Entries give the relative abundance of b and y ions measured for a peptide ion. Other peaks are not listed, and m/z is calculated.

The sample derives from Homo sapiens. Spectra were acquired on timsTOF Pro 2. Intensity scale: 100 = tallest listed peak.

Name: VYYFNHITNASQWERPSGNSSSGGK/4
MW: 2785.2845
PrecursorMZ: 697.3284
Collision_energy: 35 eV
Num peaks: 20
261.1557 44 y3
348.1878 39 y4
426.2024 5 b3
517.2547 47 y11(2+)
522.2518 45 y6
581.7760 54 y12(2+)
674.8157 100 y13(2+)
782.3610 42 y15(2+)
817.8795 37 y16(2+)
874.9009 29 y17(2+)
877.4010 37 y10
877.4021 14 b14(2+)
925.4248 34 y18(2+)
955.4526 24 b15(2+)
981.9669 70 y19(2+)
1050.4963 7 y20(2+)
1107.5177 23 y21(2+)
1133.0272 34 b19(2+)
1152.5472 17 b9
1162.5447 30 y12

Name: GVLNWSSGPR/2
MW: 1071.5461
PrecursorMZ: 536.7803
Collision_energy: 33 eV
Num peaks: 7
272.1717 44 y2
329.1932 23 y3
416.2252 40 y4
503.2572 100 y5
689.3365 21 y6
803.3795 39 y7
916.4636 50 y8

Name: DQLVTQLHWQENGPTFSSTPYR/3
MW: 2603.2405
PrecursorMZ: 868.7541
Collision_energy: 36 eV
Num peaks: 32
244.0928 100 b2
357.1768 36 b3
435.2350 29 y3
456.2453 46 b4
528.2615 41 y9(2+)
536.2827 24 y4
556.7722 56 y10(2+)
557.2930 46 b5
613.7936 36 y11(2+)
623.3148 46 y5
625.3198 29 b10(2+)
685.3516 29 b6
689.8411 31 b11(2+)
710.3468 38 y6
775.3734 52 b13(2+)
798.4356 29 b7
857.4152 29 y7
874.4235 57 b15(2+)
935.4945 32 b8
958.4629 22 y8
960.4554 42 y16(2+)
991.4738 14 b17(2+)
1024.4846 21 y17(2+)
1055.5156 57 y9
1075.0085 35 y18(2+)
1112.5371 27 y10
1121.5739 26 b9
1124.5427 66 y19(2+)
1181.0847 75 y20(2+)
1226.5801 26 y11
1249.6324 12 b10
1378.6750 20 b11

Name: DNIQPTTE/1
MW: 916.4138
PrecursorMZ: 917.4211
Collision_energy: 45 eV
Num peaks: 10
230.0771 24 b2
343.1612 19 b3
350.1558 15 y3
447.2086 100 y4
471.2198 24 b4
568.2725 35 b5
575.2672 32 y5
669.3203 14 b6
688.3512 15 y6
770.3679 15 b7

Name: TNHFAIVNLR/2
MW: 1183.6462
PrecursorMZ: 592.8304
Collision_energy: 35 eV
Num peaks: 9
288.2030 48 y2
353.1568 40 b3
501.3144 53 y4
571.2623 41 b5
614.3984 58 y5
684.3464 44 b6
685.4355 50 y6
832.5040 100 y7
969.5629 53 y8